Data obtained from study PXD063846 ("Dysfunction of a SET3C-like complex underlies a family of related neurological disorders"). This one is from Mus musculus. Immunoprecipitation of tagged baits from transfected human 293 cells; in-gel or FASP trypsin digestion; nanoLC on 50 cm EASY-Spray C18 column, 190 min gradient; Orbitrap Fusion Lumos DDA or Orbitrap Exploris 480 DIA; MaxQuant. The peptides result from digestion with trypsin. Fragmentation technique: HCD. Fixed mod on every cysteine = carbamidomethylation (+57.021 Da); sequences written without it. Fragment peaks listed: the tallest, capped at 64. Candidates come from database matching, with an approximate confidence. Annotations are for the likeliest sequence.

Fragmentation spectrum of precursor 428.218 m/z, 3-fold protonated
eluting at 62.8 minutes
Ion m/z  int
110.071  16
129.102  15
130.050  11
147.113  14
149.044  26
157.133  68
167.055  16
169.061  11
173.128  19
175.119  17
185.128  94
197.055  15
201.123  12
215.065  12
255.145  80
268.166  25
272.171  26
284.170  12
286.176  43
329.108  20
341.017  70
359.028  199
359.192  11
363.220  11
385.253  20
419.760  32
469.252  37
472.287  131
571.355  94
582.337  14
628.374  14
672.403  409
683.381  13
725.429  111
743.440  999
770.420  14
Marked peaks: 147.113 -> y1, 284.170 -> y2, 469.252 -> y4, 582.337 -> y5, 683.381 -> y6, 770.420 -> y7, 215.065 -> b2, 329.108 -> b3, 129.102 -> y1-H2O, 197.055 -> b2-H2O, 130.050 -> a1, 110.071 -> imm(H)
Proposed sequence: [Acetyl]-DGNLASTLGQHK (35%); alternatively other (65%)
Precursor neutral mass: 1281.632 Da